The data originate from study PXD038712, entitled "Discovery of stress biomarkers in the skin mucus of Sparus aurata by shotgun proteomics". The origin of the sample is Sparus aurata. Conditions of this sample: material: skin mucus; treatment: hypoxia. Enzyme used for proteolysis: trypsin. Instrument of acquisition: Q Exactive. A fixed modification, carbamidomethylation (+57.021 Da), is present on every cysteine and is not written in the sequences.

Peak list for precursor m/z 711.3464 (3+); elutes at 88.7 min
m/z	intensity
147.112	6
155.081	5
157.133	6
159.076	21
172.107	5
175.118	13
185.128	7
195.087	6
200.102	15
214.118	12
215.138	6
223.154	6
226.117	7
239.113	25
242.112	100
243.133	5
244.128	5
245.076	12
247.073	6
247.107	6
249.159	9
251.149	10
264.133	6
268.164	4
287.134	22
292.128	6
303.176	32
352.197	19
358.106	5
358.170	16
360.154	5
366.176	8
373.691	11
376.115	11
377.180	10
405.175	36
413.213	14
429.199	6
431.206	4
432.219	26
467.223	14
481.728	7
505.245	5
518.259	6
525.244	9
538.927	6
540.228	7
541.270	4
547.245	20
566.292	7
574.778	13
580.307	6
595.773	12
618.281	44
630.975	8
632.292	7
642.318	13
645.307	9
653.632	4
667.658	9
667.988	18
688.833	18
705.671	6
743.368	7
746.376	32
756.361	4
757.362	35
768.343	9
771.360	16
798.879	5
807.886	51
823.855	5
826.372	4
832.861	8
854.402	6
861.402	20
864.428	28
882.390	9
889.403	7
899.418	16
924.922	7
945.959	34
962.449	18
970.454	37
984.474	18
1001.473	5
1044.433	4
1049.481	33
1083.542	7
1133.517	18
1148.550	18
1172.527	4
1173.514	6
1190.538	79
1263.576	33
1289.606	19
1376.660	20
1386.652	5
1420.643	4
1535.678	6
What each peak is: 147.112 -> y1, 264.133 -> y4 2+, 984.474 -> y7, 1083.542 -> y8, 642.318 -> y10 2+, 1049.481 -> b9, 525.244 -> b9 2+, 1148.550 -> b10, 574.778 -> b10 2+, 705.671 -> precursor-NH3 3+
Matches:
1) SRNQTFDSIVFFYHNEK	weak, 40%
2) AVTGQTSEELSCVFYRQR isolated at M+1	very weak, 5%
3) something unlisted	weak, 55%
More than one sequence is compatible with the scan.
Measured neutral mass: 2131.017 Da
Likely interfering peptide: SAQAIEDMVGYAQETQHEK, 3+, precursor 712.33. Ions: 159.076 -> b2, 287.134 -> b3, 358.170 -> b4, 413.213 -> y3, 541.270 -> y4, 771.360 -> y6, 899.418 -> y7, 970.454 -> y8, 1133.517 -> y9, 1190.538 -> y10, 1289.606 -> y11, 1420.643 -> y12